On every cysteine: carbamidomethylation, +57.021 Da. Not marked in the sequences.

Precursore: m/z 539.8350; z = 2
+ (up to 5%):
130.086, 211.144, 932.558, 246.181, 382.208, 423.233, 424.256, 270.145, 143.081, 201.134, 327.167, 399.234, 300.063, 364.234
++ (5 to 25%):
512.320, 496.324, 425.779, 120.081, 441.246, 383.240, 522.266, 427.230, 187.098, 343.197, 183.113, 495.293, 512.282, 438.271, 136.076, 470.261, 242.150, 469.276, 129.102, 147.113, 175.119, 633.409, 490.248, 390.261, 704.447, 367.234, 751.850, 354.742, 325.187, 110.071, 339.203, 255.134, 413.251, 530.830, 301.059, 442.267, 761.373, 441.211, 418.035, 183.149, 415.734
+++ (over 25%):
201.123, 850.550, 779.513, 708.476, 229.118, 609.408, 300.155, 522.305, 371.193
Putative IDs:
1. DLAAVILHVK - high
Error: +0.8 ppm | Share of listed intensity explained: 67% | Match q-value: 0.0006 | Taxon: Homo sapiens | Measured neutral mass: 1077.655 Da | Peptide ends: one end was not made by the enzyme | Residues whose order the peaks leave open: D1-L2
Assignments: H immonium = 110.071, y1-H2O+ = 129.102, y1-NH3+ = 130.086, int AA = 143.081, y1+ = 147.113, a2+ = 201.123, b2+ = 229.118, int AAV = 242.150, y2+ = 246.181, b3+ = 300.155, a4+ = 343.197, y6++ = 354.742, int ILH = 364.234, b4+ = 371.193, y3+ = 383.240, y7++ = 390.261, y8++ = 425.779, a5+ = 442.267, b5+ = 470.261, y4+ = 496.324, parent-H2O++ = 530.830, y5+ = 609.408, y6+ = 708.476, y7+ = 779.513, y8+ = 850.550, b9+ = 932.558

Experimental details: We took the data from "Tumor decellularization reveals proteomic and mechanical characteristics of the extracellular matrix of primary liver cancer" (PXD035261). Origin (species): Homo sapiens. The sample was digested using trypsin. Mass spectrometer Orbitrap Fusion Lumos, fragmentation HCD.